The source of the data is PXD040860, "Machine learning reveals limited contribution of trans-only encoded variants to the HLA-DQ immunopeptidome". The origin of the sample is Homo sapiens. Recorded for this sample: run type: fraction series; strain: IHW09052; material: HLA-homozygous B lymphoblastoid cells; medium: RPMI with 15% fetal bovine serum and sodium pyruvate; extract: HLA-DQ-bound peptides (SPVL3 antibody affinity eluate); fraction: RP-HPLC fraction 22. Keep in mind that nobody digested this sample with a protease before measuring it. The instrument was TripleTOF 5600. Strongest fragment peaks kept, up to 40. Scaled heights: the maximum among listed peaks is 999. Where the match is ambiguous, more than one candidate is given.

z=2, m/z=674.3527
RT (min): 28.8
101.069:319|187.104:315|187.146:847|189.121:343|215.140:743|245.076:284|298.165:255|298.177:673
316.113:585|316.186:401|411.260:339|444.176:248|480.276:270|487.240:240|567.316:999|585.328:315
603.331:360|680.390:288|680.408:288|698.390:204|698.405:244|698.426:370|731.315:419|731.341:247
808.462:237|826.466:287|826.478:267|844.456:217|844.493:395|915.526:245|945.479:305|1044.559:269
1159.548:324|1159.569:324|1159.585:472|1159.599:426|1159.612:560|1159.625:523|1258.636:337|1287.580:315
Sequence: TLTISSLQAEDVA
Match confidence: secure
PTMs: none
Chemical formula: C57H98N14O23
Calculated mass: 1346.6929 Da
Error: -1.5 ppm
Backbone bonds with an ion: 8 of 12
From protein: Immunoglobulin kappa variable 4-1 (IGKV4-1, P06312)
Organism: Homo sapiens
Measured neutral mass: 1346.691 Da
Order not fixed by the main ion series: T1-L2, I4-S6, L7-Q8
Fragment annotation:
a2: 187.146
b2: 215.140
b3-H2O: 298.177
internal AED: 316.113
b11: 1159.585
b3: 316.186
b8: 844.493
b6: 603.331
y2: 189.121
b4-H2O: 411.260
b12: 1258.636
b6-H2O: 585.328
b8-H2O: 826.466
internal ED: 245.076
b10: 1044.559
internal QAED: 444.176
b9: 915.526
b7-H2O: 698.405